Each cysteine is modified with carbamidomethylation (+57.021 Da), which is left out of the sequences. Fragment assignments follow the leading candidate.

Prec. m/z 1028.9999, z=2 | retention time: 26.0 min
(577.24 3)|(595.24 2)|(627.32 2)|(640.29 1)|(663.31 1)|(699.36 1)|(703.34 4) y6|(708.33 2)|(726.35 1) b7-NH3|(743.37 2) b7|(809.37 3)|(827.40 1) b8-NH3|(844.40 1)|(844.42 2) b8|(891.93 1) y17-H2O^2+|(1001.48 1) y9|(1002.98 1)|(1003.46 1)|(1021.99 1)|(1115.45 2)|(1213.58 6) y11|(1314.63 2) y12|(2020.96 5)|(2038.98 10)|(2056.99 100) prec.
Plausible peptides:
1. QQNGTTLTPDQAVEQGVDR - tentative
Measured neutral mass: 2055.985 Da

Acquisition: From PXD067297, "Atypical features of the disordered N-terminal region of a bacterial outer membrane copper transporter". Sample source (organism): Caulobacter vibrioides NA1000. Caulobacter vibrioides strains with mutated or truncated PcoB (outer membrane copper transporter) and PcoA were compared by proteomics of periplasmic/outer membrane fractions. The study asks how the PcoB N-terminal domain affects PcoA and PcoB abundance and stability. Recorded for this sample: strain: NA1000; medium: PYE. enzyme=trypsin. What were the spectra measured on? timsTOF Pro.